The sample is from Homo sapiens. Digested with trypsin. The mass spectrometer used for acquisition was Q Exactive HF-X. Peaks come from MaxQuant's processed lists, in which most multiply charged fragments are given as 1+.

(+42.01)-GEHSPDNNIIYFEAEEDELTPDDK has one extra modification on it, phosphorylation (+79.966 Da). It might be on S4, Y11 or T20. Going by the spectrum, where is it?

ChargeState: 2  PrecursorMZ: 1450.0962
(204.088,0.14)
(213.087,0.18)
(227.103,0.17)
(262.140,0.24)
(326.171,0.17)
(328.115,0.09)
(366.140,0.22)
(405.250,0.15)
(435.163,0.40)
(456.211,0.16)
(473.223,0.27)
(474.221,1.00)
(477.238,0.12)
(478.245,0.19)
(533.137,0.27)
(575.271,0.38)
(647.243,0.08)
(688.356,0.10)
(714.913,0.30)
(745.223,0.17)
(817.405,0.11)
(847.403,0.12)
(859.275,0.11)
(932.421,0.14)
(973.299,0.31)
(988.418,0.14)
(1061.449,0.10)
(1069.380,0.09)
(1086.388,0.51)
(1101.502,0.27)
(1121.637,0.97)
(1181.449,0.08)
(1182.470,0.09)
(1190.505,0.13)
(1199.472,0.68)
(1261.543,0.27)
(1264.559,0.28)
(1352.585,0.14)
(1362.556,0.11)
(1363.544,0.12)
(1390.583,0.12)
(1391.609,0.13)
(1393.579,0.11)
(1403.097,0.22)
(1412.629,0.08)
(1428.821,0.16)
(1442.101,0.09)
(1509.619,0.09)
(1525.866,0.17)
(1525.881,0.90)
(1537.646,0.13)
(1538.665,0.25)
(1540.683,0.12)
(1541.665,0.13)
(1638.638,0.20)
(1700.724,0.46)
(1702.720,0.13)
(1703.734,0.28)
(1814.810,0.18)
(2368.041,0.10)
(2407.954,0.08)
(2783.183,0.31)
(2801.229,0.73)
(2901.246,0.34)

It is S4, and not Y11, that fits b9 at 1086.388, b10 at 1199.472 and y14 at 1700.724. The fragment evidence, b9 at 1086.388, b10 at 1199.472 and y14 at 1700.724, agrees with S4 but not with T20. The site turns out to be S4: (+42.01)-GEHS(+79.97)PDNNIIYFEAEEDELTPDDK.

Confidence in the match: 99%
Interpreted peaks: {"213.087": "int. PD", "262.140": "y2", "328.115": "int. PDD", "366.140": "b3", "435.163": "b4-H3PO4", "456.211": "y4-H2O", "474.221": "y4", "533.137": "b4", "575.271": "y5", "647.243": "b6-H3PO4", "688.356": "y6", "745.223": "b6", "817.405": "y7", "859.275": "b7", "932.421": "y8", "973.299": "b8", "988.418": "b9-H3PO4", "1061.449": "y9", "1069.380": "b9-NH3", "1086.388": "b9", "1101.502": "b10-H3PO4", "1181.449": "b10-H2O", "1182.470": "b10-NH3", "1190.505": "y10", "1199.472": "b10", "1261.543": "y11", "1264.559": "b11-H3PO4", "1362.556": "b11", "1390.583": "y12", "1509.619": "b12", "1537.646": "y13", "1540.683": "b13-H3PO4", "1638.638": "b13", "1700.724": "y14", "2407.954": "b20-H2O"}